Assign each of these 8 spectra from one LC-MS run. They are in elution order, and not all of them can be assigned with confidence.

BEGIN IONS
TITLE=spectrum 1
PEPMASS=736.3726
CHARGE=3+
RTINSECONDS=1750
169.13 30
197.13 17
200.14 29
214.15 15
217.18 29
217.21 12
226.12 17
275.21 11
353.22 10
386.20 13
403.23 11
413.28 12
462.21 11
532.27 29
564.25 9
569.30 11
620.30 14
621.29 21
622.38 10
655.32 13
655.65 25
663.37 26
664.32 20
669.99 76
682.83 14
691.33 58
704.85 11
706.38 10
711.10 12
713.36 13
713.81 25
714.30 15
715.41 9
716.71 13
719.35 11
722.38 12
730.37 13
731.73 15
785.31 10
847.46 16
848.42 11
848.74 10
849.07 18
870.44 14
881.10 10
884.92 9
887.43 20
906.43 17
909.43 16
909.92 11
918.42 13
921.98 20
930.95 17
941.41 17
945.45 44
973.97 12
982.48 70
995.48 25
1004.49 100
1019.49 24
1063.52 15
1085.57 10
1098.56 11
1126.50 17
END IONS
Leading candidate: no confident match

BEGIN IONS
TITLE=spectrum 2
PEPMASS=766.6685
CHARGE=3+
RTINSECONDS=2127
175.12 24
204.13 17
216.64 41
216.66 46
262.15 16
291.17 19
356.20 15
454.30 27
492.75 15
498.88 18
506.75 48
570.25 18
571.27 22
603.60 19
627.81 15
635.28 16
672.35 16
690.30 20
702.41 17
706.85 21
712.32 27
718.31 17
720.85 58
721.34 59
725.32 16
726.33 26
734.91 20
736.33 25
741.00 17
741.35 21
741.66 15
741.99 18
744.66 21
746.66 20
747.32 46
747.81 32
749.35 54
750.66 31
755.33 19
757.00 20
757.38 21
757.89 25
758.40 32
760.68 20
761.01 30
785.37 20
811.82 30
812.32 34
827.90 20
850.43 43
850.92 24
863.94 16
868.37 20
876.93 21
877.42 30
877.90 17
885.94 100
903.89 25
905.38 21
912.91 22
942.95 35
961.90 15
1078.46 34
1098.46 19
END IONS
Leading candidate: RQAQQERDELADEIANSSGK plus an iron(III) ion in place of three protons (+52.911 Da), site not determined
Confidence: 0.90
Taxon: Mus musculus
Peak identities: 204.13 y2, 291.17 y3, 356.20 b3, 506.75 b8++, 571.27 b9++, 627.81 b10++, 720.85 b12++, 811.82 b13++, 812.32 b13++ isotope, 868.37 b14++, 903.89 b15++

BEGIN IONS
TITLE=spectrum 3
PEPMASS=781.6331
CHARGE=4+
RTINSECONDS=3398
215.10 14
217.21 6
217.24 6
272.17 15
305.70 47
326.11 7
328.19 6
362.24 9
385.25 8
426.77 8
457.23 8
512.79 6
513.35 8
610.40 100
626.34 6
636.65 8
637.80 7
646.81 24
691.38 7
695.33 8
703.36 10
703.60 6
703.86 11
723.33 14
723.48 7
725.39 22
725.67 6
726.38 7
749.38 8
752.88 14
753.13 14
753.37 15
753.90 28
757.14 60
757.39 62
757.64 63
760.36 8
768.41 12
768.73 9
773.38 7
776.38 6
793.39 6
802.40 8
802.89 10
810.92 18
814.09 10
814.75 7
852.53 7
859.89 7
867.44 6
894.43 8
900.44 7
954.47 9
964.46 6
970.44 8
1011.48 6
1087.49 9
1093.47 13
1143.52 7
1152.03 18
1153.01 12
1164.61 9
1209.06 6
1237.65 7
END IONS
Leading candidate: DVIEEHGPSEKAINGPTS(+79.97)ASGDEIPKLPR
Confidence: 0.45
Other candidates: DVIEEHGPSEKAINGPTSAS(+79.97)GDEIPKLPR (confidence 0.45)
Too few site-determining ions to place the modification firmly.
Taxon: Mus musculus
Peak identities under the best match: 215.10 b2, 272.17 y2, 305.70 y5++, 328.19 b3, 362.24 y6++, 385.25 y3, 426.77 y7++, 457.23 b4, 512.79 y9++, 513.35 y4, 610.40 y5, 626.34 y12-H3PO4++, 637.80 b12-H2O++, 646.81 b12++, 695.33 a6, 703.36 b13++, 703.86 b13++ isotope, 723.33 b6, 723.48 y6, 725.39 y14-H3PO4++, 753.90 y15-H3PO4++, 757.14 parent-H3PO4++++, 757.39 parent-H3PO4++++ isotope, 757.64 parent-H3PO4++++ 2nd isotope, 760.36 b14++, 802.89 y15++, 810.92 y16-H3PO4++, 852.53 y7, 859.89 y16++, 1087.49 b22-H3PO4++, 1093.47 b10, 1152.03 b23-H3PO4++

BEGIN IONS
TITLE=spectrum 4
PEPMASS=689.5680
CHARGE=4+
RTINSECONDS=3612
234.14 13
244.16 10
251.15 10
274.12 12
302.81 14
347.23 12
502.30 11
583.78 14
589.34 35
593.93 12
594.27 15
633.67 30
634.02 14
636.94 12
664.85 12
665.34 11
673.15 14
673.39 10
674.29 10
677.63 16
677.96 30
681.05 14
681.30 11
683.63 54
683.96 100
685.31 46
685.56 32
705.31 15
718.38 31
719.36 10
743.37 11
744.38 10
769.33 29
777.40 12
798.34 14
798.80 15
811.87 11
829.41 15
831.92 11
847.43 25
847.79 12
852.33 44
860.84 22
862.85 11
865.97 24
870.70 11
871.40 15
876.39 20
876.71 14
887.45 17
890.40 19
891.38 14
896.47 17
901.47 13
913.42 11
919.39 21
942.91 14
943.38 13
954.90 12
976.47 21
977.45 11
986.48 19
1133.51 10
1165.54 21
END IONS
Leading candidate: KMQQNIQELEEQLEEEESARQK with a calcium ion in place of two protons (+37.947 Da); the site is not settled
Confidence: 0.40
Peak identities: 589.34 y5, 685.31 parent-NH3++++, 685.56 parent-NH3++++ isotope, 705.31 b11++, 718.38 y6, 769.33 b12++, 829.41 y7-H2O, 847.43 y7, 876.39 y21+++, 890.40 b14++, 942.91 y15++, 976.47 y8, 1133.51 b9-H2O

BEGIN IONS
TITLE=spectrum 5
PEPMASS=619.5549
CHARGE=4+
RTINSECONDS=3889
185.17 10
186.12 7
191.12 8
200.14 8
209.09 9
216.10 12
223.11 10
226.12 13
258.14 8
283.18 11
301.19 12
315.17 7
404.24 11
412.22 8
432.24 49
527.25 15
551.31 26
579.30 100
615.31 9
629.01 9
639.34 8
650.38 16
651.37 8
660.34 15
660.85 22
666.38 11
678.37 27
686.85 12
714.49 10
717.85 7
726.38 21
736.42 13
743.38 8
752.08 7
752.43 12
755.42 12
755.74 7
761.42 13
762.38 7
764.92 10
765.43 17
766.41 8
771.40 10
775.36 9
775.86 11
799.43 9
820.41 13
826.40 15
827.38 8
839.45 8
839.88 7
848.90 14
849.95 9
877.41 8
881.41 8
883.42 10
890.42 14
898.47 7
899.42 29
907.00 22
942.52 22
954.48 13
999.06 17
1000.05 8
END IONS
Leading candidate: RGFAFVTFDDHDTVDKIVVQK + a calcium ion in place of two protons (+37.947 Da) (site open)
Confidence: 0.40
Peak identities: 258.14 y2-NH3, 404.24 a4, 432.24 b4, 551.31 a5, 579.30 b5, 650.38 a6, 660.34 y11++, 678.37 b6, 714.49 y6, 717.85 y12++, 775.36 y13++, 775.86 y13++ isotope, 848.90 y14++, 890.42 y15-H2O++, 899.42 y15++

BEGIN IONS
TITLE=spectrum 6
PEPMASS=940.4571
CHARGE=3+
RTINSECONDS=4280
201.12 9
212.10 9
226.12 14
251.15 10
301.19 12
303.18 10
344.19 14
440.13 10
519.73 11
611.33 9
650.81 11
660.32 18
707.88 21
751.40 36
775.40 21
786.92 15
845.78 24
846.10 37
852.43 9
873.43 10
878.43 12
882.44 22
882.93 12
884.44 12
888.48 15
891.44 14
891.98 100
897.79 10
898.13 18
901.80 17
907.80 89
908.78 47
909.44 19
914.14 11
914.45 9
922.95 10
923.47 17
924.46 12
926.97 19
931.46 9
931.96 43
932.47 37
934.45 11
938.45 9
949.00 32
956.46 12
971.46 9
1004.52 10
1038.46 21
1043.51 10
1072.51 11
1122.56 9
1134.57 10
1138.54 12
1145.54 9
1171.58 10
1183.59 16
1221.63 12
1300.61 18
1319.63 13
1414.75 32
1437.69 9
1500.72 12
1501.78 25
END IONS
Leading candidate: ADGPRPSLDYVELSPLAPSS(+79.97)PQRMR
Confidence: 0.60
Other candidates: ADGPRPSLDYVELSPLAPS(+79.97)SPQRMR (confidence 0.20)
Too few site-determining ions to place the modification firmly.
Peak identities under the best match: 344.19 y5++, 519.73 y8++, 611.33 y11-H3PO4++, 650.81 b12++, 660.32 y11++, 878.43 y23+++, 882.44 b17-H2O++, 882.93 b17-NH3++, 891.44 b17++, 907.80 parent-H3PO4+++, 909.44 b9, 931.46 b18-NH3++, 934.45 parent-H2O+++, 1038.46 y8, 1072.51 b10, 1171.58 b11, 1221.63 y11-H3PO4, 1300.61 b12, 1319.63 y11, 1500.72 b14

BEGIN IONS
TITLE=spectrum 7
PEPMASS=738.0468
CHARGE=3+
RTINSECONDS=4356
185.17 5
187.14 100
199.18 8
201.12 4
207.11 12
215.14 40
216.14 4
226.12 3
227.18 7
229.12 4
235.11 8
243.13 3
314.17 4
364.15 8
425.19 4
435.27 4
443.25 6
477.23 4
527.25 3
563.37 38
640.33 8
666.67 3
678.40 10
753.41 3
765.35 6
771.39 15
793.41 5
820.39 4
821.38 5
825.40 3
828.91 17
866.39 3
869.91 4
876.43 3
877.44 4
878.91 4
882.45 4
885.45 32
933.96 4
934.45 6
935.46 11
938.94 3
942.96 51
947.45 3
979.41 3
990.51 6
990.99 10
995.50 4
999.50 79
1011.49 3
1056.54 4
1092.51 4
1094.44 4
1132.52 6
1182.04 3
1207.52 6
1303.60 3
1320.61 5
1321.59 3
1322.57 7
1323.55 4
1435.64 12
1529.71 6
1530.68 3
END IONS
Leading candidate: TLLDIDNTRM(+31.99)TLDDFRIK
Confidence: 0.35
Peak identities: 187.14 a2, 199.18 int(LL-CO), 201.12 int(LD-CO), 215.14 b2, 227.18 int(LL), 229.12 int(LD), 443.25 b4, 563.37 y4, 666.67 y16+++, 678.40 y5, 771.39 y12++, 820.39 y13-NH3++, 828.91 y13++, 885.45 y14++, 933.96 y15-H2O++, 934.45 y15-NH3++, 942.96 y15++, 990.51 y16-H2O++, 990.99 y16-NH3++, 999.50 y16++

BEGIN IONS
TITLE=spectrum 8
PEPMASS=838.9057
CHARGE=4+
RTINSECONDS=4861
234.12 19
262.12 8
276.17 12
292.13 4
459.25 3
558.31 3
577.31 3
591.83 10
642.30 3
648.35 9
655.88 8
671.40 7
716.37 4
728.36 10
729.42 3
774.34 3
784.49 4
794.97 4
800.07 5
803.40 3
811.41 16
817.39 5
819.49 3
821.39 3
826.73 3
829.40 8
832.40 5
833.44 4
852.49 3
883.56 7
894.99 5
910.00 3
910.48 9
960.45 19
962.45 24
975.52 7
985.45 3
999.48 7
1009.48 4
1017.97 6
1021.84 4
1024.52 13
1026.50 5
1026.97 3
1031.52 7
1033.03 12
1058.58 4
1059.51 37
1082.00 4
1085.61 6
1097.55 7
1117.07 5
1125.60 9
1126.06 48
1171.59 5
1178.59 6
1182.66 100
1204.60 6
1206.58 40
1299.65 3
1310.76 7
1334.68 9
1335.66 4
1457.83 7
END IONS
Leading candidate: RSLGYAYVNFQQPADAERALDTMNFDVMK as its M+2 isotope
Confidence: 0.90
Taxon: Mus musculus
Peak identities: 292.13 int(GYA), 577.31 b5, 648.35 b6, 811.41 b7, 910.48 b8, 962.45 y17++, 985.45 y8, 1017.97 y18-NH3++, 1024.52 b9, 1082.00 y19-NH3++, 1117.07 b20-H2O++, 1126.06 b20++, 1171.59 b10, 1299.65 b11

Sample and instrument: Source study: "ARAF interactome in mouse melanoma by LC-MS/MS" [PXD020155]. Material from Mus musculus was analysed. Proteins were subjected to digestion with trypsin. Note that the data were acquired on Q Exactive HF-X with HCD fragmentation.